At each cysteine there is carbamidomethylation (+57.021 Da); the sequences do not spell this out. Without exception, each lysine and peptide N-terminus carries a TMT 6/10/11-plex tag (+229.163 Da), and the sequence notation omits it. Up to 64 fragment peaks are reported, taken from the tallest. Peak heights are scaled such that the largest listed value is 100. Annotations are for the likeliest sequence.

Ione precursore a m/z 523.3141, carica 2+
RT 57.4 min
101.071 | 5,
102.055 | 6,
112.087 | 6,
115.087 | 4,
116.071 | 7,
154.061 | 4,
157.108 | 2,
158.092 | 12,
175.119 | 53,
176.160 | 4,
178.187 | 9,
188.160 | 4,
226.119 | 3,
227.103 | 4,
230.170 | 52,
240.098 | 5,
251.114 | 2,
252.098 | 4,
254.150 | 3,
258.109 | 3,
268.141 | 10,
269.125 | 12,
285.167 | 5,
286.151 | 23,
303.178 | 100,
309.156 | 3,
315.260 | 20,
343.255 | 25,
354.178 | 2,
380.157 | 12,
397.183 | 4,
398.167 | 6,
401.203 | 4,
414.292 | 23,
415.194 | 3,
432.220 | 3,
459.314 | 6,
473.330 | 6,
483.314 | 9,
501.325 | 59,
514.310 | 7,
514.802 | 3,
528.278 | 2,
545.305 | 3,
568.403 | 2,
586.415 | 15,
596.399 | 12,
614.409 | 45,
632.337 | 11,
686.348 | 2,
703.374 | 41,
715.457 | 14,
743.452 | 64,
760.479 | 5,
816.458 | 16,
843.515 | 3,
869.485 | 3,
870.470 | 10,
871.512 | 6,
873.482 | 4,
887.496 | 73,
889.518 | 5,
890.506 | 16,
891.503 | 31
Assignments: y1 at 175.119, y2 at 303.178, y3 at 432.220, y4 at 545.305, y5 at 632.337, y6 at 703.374, b1 at 343.255, b2 at 414.292, b3 at 501.325, b4 at 614.409, b5 at 743.452, b6 at 871.512, y1-H2O at 157.108, y1-NH3 at 158.092, y2-H2O at 285.167, y2-NH3 at 286.151, y3-NH3 at 415.194, y4-NH3 at 528.278, y6-NH3 at 686.348, b3-H2O at 483.314, b4-H2O at 596.399, a1 at 315.260, a3 at 473.330, a4 at 586.415, a5 at 715.457, a6 at 843.515, parent-H2O²⁺ at 514.310, parent-NH3²⁺ at 514.802, EQ-H2O internal at 240.098, EQ internal at 258.109, ASLE internal at 401.203, imm. Q at 101.071, imm. E at 102.055, imm. R-NH3 at 112.087, cleaved tag at 230.170
Peptide call: IASLEQR
ID confidence: 0.99
Theoretical neutral mass: 1044.6130 Da; Mass error: +0.6 ppm; Explained intensity: 71%; Bond coverage: 6 of 6; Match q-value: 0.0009; Source protein: Echinoderm microtubule-associated protein-like 1 (EML1, O00423); Order not shown by the fragments: none

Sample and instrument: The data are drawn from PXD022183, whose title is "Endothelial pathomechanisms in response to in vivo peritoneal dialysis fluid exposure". Organism(s): Homo sapiens. The proteins were cleaved with trypsin. Instrument: Q Exactive, HCD.